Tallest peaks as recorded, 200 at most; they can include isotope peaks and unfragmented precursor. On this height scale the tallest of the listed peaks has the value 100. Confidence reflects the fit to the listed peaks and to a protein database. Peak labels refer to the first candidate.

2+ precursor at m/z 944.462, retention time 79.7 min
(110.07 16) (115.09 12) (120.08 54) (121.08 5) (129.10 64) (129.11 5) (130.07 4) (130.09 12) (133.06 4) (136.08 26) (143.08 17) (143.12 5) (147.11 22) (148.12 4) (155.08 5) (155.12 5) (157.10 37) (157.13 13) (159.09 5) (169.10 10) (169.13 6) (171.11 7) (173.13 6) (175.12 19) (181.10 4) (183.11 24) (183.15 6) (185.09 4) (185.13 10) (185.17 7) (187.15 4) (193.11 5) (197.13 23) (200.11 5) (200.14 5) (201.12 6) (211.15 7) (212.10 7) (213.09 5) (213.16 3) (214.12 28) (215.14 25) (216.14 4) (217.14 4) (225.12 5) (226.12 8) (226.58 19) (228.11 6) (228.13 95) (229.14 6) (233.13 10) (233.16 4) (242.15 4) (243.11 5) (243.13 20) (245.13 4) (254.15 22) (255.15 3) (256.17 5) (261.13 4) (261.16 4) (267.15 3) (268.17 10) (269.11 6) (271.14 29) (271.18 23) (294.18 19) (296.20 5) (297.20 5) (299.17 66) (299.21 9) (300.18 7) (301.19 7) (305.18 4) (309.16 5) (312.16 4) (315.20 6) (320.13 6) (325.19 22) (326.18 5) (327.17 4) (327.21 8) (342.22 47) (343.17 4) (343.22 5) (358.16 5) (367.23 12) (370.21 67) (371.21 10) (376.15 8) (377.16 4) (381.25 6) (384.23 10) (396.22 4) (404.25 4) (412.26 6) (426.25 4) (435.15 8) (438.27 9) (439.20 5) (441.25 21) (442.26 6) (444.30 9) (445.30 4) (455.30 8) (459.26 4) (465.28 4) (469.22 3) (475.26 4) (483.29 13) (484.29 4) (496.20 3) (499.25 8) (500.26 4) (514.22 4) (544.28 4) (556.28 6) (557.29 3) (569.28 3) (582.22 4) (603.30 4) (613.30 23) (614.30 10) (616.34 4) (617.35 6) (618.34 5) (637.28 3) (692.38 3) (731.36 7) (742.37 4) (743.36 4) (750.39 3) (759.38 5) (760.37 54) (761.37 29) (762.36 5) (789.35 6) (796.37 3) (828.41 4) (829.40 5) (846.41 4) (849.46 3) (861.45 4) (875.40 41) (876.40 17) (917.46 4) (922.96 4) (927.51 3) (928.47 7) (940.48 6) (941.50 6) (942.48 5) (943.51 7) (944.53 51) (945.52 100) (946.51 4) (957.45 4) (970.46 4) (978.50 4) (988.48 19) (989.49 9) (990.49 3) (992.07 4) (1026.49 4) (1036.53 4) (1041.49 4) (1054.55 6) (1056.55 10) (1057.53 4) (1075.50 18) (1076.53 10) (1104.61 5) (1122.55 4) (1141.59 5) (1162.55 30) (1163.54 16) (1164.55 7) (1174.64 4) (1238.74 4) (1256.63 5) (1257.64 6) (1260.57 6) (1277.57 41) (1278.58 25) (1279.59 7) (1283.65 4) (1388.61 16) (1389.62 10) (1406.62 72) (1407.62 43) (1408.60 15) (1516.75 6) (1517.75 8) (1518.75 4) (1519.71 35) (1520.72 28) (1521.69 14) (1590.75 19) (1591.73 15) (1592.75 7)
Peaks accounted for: 129.11 -> immonium R; 175.12 -> y1; 297.20 -> b3; 441.25 -> b5; 442.26 -> b5 isotope; 556.28 -> b6; 557.29 -> b6 isotope; 742.37 -> b8; 796.37 -> y16++; 829.40 -> b9; 942.48 -> b10; 1041.49 -> y10-H2O; 1056.55 -> b11; 1591.73 -> y16; 1592.75 -> y16 isotope
ID: KPAGSDSVSLNASEPGSER, low

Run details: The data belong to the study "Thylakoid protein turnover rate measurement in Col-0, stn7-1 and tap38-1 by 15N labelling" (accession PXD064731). Derived from Arabidopsis thaliana. Sample conditions: strain: Col-0; genotype: wild type; treatment: 15N metabolic labelling. Enzyme used for proteolysis: trypsin. MS/MS on Orbitrap Exploris 240, fragmentation by HCD.